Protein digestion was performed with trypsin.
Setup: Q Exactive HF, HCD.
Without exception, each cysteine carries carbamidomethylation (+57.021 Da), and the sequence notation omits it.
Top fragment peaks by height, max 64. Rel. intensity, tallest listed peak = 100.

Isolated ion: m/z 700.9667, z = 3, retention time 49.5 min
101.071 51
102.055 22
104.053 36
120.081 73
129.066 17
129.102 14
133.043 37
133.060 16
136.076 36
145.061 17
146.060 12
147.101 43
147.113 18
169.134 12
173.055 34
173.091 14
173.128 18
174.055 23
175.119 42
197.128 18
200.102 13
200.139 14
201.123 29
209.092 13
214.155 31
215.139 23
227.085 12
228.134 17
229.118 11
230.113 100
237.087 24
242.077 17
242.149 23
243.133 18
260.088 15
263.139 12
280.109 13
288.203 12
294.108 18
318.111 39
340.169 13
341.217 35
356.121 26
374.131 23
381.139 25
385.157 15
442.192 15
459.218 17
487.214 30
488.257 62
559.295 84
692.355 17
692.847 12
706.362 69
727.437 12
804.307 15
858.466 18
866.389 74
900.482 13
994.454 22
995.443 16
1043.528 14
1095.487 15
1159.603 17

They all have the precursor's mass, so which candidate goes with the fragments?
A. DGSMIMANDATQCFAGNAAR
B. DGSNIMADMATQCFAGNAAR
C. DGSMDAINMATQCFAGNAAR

Result: B, DGSNIMADMATQCFAGNAAR. Matched ions (b and y): 9 for A, 12 for B and 10 for C.

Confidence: very high, 99%
Interpreted peaks: y1 at 175.119; y5 at 488.257; y6 at 559.295; y7 at 706.362; y8 at 866.389; y9 at 994.454; y10 at 1095.487; b2 at 173.055; b3 at 260.088; b4 at 374.131; b5 at 487.214; b8 at 804.307; b3-18 at 242.077; b4-18 at 356.121; a2 at 145.061; a5 at 459.218; internal MAD at 318.111; imm Q at 101.071; imm M at 104.053; imm F at 120.081; imm C(cam) at 133.043